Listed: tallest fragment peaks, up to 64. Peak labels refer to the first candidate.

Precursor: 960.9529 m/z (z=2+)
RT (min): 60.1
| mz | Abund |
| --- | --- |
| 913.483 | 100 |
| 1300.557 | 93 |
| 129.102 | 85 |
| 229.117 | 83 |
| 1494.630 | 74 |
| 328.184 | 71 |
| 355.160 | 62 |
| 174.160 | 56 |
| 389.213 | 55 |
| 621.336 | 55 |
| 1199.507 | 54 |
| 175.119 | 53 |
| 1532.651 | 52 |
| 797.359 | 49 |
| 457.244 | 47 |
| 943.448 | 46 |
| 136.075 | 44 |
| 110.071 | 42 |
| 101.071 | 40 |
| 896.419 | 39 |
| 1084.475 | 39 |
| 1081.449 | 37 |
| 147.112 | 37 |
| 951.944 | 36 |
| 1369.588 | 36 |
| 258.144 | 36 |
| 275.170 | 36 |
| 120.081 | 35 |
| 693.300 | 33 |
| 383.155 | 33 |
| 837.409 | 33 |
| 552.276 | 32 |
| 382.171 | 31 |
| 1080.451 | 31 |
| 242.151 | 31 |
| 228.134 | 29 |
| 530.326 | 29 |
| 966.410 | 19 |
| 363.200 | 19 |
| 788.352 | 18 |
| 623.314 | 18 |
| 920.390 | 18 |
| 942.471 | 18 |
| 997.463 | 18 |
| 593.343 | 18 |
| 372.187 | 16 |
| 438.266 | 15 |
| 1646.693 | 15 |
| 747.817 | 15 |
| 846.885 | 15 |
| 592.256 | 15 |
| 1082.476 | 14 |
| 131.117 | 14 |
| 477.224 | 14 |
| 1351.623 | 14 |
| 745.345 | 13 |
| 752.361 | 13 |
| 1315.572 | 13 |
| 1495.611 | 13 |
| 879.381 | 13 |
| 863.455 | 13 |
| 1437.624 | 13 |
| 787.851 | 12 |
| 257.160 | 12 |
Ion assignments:
147.112  y1 +K
275.170  y2 +Q
389.213  y3 +N
552.276  y4 +Y
623.314  y5 +A
752.361  y6 +E
896.419  y8 +GS
997.463  y9 +T
1084.475  y10 +S
1199.507  y11 +D
1300.557  y12 +T
1437.624  y13 +H
1494.630  y14 +G
747.817  y14(2+)
797.359  y15(2+) +V
846.885  y16(2+) +V
229.117  b2 +VE
328.184  b3 +V
621.336  b6 +VGH
837.409  b8 +TD
129.102  y1-H2O
257.160  y2-H2O
258.144  y2-NH3
372.187  y3-NH3
879.381  y8-NH3
788.352  y15-H2O(2+)
1351.623  b14-H2O
951.944  prec-H2O(2+)
101.071  Q immonium
110.071  H immonium
136.075  Y immonium
Possible sequences: {"VEVVGHTDSTGSEAYNQK": "near certain"}
Modifications: none
Mass error: +2.7 ppm
Share of listed intensity explained: 55%
Cleavages seen: 15 of 17
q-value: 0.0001
Organism: Vibrio cholerae

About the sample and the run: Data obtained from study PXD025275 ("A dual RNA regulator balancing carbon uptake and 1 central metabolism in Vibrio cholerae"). The analysed material came from Vibrio cholerae O1 biovar El Tor str. N16961. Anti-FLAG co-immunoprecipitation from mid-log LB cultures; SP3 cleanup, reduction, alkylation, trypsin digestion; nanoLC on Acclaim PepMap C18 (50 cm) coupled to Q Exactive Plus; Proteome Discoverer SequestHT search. The sample: material: cell lysate immunoprecipitate; genotype: wild type with empty vector control; treatment: anti-FLAG pull-down; medium: LB; time: mid-log phase. Proteolysis: trypsin. Instrument: Q Exactive Plus (fragmentation by HCD).